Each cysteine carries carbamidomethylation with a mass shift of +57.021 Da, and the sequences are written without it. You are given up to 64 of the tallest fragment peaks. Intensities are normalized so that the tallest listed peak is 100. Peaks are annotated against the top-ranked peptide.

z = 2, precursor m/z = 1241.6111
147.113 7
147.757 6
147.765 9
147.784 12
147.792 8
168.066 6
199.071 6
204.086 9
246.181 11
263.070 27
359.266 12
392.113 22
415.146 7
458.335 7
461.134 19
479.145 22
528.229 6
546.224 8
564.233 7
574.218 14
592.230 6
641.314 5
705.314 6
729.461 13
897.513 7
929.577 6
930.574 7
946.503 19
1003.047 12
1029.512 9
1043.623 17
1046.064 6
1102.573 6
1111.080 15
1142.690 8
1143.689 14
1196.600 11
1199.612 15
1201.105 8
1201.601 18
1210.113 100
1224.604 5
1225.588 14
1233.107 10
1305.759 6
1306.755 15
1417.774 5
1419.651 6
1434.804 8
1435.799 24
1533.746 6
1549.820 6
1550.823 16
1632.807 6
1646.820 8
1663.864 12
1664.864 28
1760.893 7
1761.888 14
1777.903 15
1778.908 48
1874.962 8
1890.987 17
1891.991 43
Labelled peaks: 147.113 -> y1 | 246.181 -> y2 | 359.266 -> y3 | 458.335 -> y4 | 729.461 -> y6 | 929.577 -> y8 | 1043.623 -> y9 | 1142.690 -> y10 | 1305.759 -> y11 | 1434.804 -> y12 | 1549.820 -> y13 | 1663.864 -> y14 | 1777.903 -> y15 | 1890.987 -> y16 | 1046.064 -> y18²⁺ | 263.070 -> b2 | 392.113 -> b3 | 479.145 -> b4 | 592.230 -> b5 | 705.314 -> b6 | 1417.774 -> y12-NH3 | 1760.893 -> y15-NH3 | 199.071 -> b2-CH4SO | 415.146 -> b4-CH4SO | 461.134 -> b4-H2O | 528.229 -> b5-CH4SO | 574.218 -> b5-H2O | 641.314 -> b6-CH4SO | 564.233 -> a5 | 1233.107 -> parent-NH3²⁺ | 1761.888 -> y15-NH3 iso1
Best candidate: M(ox)DESILNNDEYVNTVRDVLVK, very high
Mass error: +0.8 ppm
Explained intensity: 39%
Neutral mass: 2481.208 Da

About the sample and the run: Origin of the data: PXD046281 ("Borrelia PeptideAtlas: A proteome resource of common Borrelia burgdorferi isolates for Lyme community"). Taxonomy: Borreliella burgdorferi. Experimental condition: run type: fraction series; strain: B31-5A4; extract: total proteome, high pH reversed-phase fractionation; fraction: fraction 2.